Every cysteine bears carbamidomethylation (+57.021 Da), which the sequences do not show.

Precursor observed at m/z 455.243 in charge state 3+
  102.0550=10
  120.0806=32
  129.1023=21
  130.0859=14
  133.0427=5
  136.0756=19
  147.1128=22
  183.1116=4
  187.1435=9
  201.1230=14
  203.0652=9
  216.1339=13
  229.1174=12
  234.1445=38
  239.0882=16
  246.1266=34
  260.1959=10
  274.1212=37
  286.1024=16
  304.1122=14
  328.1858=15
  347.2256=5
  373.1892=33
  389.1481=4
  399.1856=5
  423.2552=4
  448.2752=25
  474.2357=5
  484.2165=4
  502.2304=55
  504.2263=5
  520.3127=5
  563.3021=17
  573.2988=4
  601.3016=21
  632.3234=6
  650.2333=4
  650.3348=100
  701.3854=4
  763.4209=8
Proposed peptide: CIVEVISDTLSK
Conf.: almost certain, 99%
Molecular formula: C58H102N14O21S | Monoisotopic mass: 1362.7065 Da | Explained intensity: 82% | Bonds covered: 10 of 11 | Observed mass: 1362.707 Da | Order not fixed by the main ion series: C1-I2
Ions assigned:
102.0550 → imm(E)
129.1023 → y1-H2O
130.0859 → y1-NH3
133.0427 → a1
147.1128 → y1
183.1116 → int. IS-H2O
201.1230 → int. IS
203.0652 → int. SD
216.1339 → y2-H2O
229.1174 → int. VE
234.1445 → y2
246.1266 → a2
274.1212 → b2
286.1024 → int. SDT-H2O
304.1122 → int. SDT
328.1858 → int. VEV
347.2256 → y3
373.1892 → b3
448.2752 → y4
474.2357 → a4
484.2165 → b4-H2O
502.2304 → b4
563.3021 → y5
601.3016 → b5
632.3234 → y6-H2O
650.3348 → y6
763.4209 → y7

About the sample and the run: Sample: Homo sapiens. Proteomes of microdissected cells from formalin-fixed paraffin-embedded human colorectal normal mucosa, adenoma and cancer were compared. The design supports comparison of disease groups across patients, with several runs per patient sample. Conditions of this sample: material: colorectal tissue, microdissected cells (FFPE); clinical group: normal mucosa. Proteins were proteolysed with trypsin. Which fragmentation method? HCD.